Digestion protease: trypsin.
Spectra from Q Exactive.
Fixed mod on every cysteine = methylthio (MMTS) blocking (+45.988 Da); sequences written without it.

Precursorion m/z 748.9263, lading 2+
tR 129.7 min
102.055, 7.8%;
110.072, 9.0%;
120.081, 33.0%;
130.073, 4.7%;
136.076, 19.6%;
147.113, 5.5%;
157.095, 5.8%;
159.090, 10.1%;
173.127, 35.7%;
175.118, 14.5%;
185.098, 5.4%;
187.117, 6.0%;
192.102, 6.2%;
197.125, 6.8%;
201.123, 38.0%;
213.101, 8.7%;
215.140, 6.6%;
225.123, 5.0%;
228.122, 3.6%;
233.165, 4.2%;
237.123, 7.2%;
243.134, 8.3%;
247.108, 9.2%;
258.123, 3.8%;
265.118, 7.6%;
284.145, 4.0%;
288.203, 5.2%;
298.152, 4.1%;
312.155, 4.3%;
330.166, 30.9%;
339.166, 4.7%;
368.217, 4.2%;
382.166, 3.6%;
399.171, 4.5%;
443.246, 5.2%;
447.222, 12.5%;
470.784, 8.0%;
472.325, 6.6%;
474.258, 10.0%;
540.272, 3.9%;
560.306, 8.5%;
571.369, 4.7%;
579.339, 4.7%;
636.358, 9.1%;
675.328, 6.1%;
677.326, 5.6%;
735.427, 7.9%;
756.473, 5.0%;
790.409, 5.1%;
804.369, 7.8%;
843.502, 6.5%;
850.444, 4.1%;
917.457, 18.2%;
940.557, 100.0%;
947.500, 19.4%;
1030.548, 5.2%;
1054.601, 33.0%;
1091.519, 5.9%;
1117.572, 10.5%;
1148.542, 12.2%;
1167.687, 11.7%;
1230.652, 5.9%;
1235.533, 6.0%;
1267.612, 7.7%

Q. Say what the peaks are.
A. y_1 +R = 175.118, y_2 +L = 288.203, y_4 +AL = 472.325, y_7 +NAV = 756.473, y_8 +S = 843.502, y_9 +P = 940.557, y_9^2+ = 470.784, y_10 +N = 1054.601, y_11 +L = 1167.687, b_2 +SL = 201.123, b_3 +E = 330.166, b_4 +L = 443.246, b_3-H2O = 312.155, b_5-NH3 = 540.272, a_2 = 173.127, int LE-CO = 215.140, int LE-H2O = 225.123, int LE = 243.134, immonium E = 102.055

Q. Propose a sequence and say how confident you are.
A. SLELNPSNAVALLR (prob. 0.99)
Likely co-fragmented peptide: YTLSILEDIGGGEK [z=2] - y_1 = 147.113, b_2 = 265.118, y_5 = 447.222, y_6 = 560.306, y_7 = 675.328, y_8 = 804.369, y_9 = 917.457, y_10 = 1030.548, y_11 = 1117.572, y_12 = 1230.652